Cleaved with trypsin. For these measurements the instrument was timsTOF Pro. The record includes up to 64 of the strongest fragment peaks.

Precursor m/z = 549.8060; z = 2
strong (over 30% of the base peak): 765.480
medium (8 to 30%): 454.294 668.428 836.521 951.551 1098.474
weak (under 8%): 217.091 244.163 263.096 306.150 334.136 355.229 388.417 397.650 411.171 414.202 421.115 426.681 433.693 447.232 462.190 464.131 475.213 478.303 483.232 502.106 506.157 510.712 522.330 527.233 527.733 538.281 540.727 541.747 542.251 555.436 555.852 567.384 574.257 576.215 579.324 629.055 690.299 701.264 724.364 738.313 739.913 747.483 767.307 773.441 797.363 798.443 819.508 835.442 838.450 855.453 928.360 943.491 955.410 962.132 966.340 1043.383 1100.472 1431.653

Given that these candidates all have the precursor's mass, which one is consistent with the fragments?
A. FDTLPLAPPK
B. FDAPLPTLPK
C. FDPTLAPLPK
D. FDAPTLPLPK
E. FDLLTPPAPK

Result: D, FDAPTLPLPK. Per candidate, the matched b and y ions number 4 for A, 7 for B, 5 for C, 9 for D and 4 for E.

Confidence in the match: 0.99
Fragment assignments: y2 244.163 | y4 454.294 | y5 567.384 | y6 668.428 | y7 765.480 | y8 836.521 | y9 951.551 | b2 263.096 | b3 334.136 | b8 855.453 | b7-H2O 724.364